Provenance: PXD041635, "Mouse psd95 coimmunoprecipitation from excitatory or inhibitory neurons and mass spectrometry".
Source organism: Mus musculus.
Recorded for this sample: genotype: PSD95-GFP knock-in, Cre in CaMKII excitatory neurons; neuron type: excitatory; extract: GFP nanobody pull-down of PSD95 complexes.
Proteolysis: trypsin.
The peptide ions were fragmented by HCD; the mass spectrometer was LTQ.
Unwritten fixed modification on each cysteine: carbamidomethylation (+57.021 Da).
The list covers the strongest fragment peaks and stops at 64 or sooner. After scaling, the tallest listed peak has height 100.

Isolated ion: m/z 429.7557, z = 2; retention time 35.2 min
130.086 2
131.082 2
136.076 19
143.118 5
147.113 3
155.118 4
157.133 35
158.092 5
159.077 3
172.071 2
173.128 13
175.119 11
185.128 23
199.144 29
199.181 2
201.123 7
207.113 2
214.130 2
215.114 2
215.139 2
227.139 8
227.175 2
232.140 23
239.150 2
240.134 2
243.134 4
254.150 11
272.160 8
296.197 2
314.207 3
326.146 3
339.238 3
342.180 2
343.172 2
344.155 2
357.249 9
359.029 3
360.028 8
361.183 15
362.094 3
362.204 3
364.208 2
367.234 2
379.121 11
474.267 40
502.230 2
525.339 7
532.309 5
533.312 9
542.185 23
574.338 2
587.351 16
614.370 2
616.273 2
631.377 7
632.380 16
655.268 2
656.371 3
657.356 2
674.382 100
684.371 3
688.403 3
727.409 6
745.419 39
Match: LASLLEGR
Conf.: confident, 99%
Close rivals: none
Mods: none
Chemical formula: C37H67N11O12
Explained intensity: 65%
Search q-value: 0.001
Organism: Mus musculus
Labelled peaks: 131.082 internal AS-CO, 157.133 a2, 158.092 y1-NH3, 159.077 internal AS, 173.128 internal SL-CO, 175.119 y1, 185.128 b2, 199.181 internal LL-CO, 201.123 internal SL, 214.130 y2-H2O, 215.114 y2-NH3, 215.139 internal LE-CO, 227.175 internal LL, 232.140 y2, 243.134 internal LE, 254.150 b3-H2O, 272.160 b3, 296.197 internal SLL-H2O, 314.207 internal SLL, 343.172 y3-H2O, 344.155 y3-NH3, 361.183 y3, 364.208 y7-H2O²⁺, 367.234 b4-H2O, 474.267 y4, 587.351 y5, 656.371 y6-H2O, 657.356 y6-NH3, 674.382 y6, 727.409 y7-H2O, 745.419 y7